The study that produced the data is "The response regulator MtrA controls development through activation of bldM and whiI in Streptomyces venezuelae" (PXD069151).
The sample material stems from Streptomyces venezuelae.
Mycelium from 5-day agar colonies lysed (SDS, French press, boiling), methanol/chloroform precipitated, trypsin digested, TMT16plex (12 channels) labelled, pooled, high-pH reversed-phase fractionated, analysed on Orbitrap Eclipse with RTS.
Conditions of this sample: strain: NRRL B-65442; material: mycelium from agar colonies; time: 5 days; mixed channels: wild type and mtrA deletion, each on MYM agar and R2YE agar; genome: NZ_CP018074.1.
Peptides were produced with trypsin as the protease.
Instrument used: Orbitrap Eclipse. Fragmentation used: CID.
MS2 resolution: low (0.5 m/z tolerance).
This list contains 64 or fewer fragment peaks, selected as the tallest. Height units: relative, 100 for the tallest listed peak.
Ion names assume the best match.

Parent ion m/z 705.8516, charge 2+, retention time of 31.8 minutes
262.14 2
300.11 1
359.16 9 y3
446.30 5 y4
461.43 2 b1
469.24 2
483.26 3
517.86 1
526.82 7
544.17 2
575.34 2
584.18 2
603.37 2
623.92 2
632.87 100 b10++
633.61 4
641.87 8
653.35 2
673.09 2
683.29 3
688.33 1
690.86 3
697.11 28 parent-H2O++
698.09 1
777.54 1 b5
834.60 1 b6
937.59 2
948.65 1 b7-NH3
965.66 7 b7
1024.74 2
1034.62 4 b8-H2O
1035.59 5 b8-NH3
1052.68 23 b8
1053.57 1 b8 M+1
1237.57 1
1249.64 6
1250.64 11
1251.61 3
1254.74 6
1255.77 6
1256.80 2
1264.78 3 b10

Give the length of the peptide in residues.
Residue count: 11.

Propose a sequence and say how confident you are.
(tmtpro)-RAASSGMSPDQ
Confidence: confident, 99%

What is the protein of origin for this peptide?
Trigger factor (tig, A0A5P2DNC3), residues 409 to 419.

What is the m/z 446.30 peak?
At m/z 446.30: y4, corresponding to the last 4 residues (SPDQ), charge 1+.

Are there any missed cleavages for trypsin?
Missed cleavage count: 1; located after R1.